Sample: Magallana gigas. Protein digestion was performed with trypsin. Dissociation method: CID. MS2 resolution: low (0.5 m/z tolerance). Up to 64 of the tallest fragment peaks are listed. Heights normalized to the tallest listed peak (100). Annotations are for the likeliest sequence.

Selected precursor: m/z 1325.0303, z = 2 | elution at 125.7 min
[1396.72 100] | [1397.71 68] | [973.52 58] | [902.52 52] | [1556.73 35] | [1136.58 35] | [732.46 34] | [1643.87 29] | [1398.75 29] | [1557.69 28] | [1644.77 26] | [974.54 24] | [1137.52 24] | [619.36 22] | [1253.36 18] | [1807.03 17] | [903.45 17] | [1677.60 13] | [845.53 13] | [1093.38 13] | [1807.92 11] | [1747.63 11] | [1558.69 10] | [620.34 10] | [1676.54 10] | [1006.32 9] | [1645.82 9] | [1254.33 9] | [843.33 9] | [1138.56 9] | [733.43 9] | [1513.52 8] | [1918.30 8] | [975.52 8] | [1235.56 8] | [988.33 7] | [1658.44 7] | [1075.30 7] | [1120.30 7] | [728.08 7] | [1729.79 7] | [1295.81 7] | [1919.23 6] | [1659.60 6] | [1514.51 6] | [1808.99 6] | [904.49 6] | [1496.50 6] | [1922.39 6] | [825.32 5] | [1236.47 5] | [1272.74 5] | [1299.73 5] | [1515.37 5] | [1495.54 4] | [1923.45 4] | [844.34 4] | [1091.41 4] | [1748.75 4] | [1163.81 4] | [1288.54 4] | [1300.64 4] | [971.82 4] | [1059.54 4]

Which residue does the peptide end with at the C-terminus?
Residue: arginine (R).

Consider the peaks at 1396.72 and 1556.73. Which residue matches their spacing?
The residue mass of cysteine (C) with carbamidomethylation is 160.03, which matches the gap of 160.01.

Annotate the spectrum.
619.36  y6
732.46  y7 +I
845.53  y8 +L
902.52  y9 +G
973.52  y10 +A
1136.58  y11 +Y
1299.73  y12 +Y
1396.72  y13 +P
1556.73  y14 +C(+57.02)
1643.87  y15 +S
1807.03  y16 +Y
843.33  b6
1006.32  b7 +Y
1093.38  b8 +S
1253.36  b9 +C(+57.02)
1513.52  b11 +PY
1676.54  b12 +Y
1747.63  b13 +A
825.32  b6-H2O
988.33  b7-H2O
1075.30  b8-H2O
1495.54  b11-H2O
1496.50  b11-NH3
1658.44  b12-H2O
620.34  y6 isotope
733.43  y7 isotope
844.34  b6 isotope
903.45  y9 isotope
974.54  y10 isotope
1137.52  y11 isotope
1254.33  b9 isotope
1300.64  y12 isotope
1397.71  y13 isotope
1514.51  b11 isotope
1557.69  y14 isotope
1644.77  y15 isotope
1748.75  b13 isotope
1807.92  y16 isotope

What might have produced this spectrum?
YC(+57.02)EC(+57.02)DDYSC(+57.02)PYYAGLIC(+57.02)GGLGR
Probability: 99%

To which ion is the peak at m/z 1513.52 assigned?
The ion b11 gives the peak at m/z 1513.52; it corresponds to the first 11 residues (YCECDDYSCPY), charge 1+.

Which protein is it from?
Integrin beta (A0A8W8M579), residues 1123 to 1144; the same sequence is also encoded elsewhere (other genes: 3).

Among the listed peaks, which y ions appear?
y6, y7, y8, y9, y10, y11, y12, y13, y14, y15 and y16.

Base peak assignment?
The signal at m/z 1396.72 is annotated y13: the last 13 residues (PYYAGLICGGLGR), charge 1+.